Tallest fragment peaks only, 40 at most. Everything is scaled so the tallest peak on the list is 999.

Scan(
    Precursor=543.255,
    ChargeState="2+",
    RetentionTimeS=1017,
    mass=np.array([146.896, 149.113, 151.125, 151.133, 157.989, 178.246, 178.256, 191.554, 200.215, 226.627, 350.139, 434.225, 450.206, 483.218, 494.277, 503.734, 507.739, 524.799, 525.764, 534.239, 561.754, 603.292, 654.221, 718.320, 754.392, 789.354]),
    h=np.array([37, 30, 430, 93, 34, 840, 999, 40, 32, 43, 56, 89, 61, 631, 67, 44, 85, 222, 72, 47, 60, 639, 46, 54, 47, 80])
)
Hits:
1. APQADPRPSM[Oxidation], confident, 99%
Modifications: oxidation on M10; Chemical formula: C44H72N14O16S; Theoretical neutral mass: 1084.4971 Da; Explained intensity: 33%; Bonds covered: 5 of 9; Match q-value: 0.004; From protein: Calmodulin-binding transcription activator 2 (CAMTA2, O94983); Species: Homo sapiens; Residues the ladder does not order: P2-Q3, P6-R7, P8-M10
Identified fragments: 350.139 (y(3)); 450.206 (y(8)-H2O++); 483.218 (b(5)); 507.739 (y(9)++); 603.292 (y(5)); 718.320 (y(6)); 789.354 (y(7))

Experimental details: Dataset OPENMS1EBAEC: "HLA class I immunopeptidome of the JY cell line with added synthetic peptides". Sample from Homo sapiens. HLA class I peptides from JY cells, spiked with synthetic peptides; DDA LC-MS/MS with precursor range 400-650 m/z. There was no protease digestion in this experiment. Fragmentation mode: CID.